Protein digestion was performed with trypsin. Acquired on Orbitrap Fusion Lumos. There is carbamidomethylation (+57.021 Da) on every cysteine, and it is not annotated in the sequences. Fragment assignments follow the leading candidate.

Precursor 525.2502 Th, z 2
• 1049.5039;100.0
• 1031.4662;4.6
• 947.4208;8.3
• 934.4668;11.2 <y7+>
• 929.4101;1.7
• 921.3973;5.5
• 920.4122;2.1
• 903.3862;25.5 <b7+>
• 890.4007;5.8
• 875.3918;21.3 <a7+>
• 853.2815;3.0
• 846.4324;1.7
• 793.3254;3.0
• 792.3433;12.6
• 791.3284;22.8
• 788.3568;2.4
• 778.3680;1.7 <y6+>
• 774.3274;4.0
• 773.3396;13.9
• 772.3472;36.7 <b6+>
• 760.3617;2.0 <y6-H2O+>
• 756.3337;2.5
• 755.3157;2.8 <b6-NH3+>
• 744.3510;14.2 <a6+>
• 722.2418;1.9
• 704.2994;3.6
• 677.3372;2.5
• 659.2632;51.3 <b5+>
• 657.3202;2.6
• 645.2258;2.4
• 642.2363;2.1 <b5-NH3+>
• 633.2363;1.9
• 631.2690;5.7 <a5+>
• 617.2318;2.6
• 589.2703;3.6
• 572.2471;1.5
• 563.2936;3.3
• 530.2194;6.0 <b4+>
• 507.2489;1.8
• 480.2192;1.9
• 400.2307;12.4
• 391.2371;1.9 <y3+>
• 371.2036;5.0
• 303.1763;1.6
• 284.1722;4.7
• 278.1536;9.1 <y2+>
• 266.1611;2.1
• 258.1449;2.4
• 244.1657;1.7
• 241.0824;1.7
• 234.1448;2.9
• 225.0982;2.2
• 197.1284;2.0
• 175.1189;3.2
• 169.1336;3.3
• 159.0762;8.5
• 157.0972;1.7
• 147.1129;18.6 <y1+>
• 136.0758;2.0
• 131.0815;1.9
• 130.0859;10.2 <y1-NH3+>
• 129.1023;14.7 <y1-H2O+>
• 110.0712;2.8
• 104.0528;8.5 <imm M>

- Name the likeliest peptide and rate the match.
    DREEELMK (0.99)